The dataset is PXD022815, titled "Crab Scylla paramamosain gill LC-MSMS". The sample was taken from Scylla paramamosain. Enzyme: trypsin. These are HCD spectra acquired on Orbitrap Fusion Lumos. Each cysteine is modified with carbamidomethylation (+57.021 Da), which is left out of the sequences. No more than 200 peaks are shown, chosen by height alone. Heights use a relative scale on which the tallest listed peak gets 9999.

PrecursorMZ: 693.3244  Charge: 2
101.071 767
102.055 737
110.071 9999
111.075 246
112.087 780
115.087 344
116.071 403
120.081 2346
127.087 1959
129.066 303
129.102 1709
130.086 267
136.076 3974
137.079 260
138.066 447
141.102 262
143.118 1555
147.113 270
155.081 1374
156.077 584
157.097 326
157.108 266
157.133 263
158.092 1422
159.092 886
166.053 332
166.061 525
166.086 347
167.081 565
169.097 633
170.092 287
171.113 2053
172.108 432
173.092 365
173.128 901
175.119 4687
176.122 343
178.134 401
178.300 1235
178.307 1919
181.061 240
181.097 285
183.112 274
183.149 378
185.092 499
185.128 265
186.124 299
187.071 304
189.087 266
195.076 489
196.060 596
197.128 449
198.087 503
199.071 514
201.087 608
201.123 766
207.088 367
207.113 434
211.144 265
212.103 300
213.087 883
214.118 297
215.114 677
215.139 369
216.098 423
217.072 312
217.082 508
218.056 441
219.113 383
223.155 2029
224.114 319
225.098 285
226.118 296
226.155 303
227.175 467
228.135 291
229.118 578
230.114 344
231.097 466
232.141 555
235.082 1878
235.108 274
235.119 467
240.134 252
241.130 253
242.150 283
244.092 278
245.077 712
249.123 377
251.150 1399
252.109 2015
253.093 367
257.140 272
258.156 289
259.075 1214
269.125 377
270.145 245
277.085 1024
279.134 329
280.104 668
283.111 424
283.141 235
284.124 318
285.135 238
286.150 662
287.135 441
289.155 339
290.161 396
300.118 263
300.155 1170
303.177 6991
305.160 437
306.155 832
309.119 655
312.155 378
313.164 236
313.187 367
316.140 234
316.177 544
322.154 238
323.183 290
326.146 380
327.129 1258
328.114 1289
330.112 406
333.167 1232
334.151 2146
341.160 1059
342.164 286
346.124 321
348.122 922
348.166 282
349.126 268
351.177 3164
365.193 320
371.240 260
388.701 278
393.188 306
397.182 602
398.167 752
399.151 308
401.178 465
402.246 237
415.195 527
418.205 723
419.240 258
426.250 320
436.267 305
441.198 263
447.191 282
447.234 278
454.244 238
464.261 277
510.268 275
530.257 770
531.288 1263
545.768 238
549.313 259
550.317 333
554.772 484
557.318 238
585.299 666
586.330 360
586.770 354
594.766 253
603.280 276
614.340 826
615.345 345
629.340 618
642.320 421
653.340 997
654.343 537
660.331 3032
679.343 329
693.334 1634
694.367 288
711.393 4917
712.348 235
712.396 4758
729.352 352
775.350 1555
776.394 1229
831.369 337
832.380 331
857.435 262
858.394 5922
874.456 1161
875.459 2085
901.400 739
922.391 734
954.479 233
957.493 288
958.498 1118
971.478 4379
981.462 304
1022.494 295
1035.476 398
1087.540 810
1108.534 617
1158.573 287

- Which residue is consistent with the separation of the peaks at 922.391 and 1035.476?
  Difference 113.085, in line with leucine or isoleucine (L/I) (residue mass 113.084).

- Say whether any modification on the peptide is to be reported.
  Yes. Mods: oxidation on M5.

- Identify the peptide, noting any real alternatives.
  VNHLM[Oxidation]DELDAGR
P(correct): 99%

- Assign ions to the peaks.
  102.055 -> imm(E); 110.071 -> imm(H); 111.075 -> imm(H) iso1; 112.087 -> imm(R-NH3); 157.108 -> y1-H2O; 158.092 -> y1-NH3; 175.119 -> y1; 176.122 -> y1 iso1; 186.124 -> a2; 214.118 -> b2; 215.114 -> y2-NH3; 232.141 -> y2; 244.092 -> int. DAG; 286.150 -> y3-NH3; 300.155 -> int. LDA; 303.177 -> y3; 322.154 -> y6-NH3^2; 323.183 -> a3; 333.167 -> b3-H2O; 334.151 -> b3-NH3; 351.177 -> b3; 365.193 -> int. NHL; 401.178 -> y4-NH3; 418.205 -> y4; 436.267 -> a4; 447.234 -> b4-NH3; 464.261 -> b4; 531.288 -> y5; 554.772 -> y10-CH4SO^2; 586.770 -> y10^2; 642.320 -> y6-H2O; 660.331 -> y6; 775.350 -> y7; 858.394 -> y8-CH4SO; 922.391 -> y8; 971.478 -> y9-CH4SO; 1035.476 -> y9; 1108.534 -> y10-CH4SO

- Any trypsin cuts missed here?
  None were missed.

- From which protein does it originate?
  Tyrosinase copper-binding domain-containing protein (O3P69_004988, A0AAW0UDF1), residues 69 to 80; it is shared, with other genes numbering 3.

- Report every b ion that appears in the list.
  b2, b3 and b4.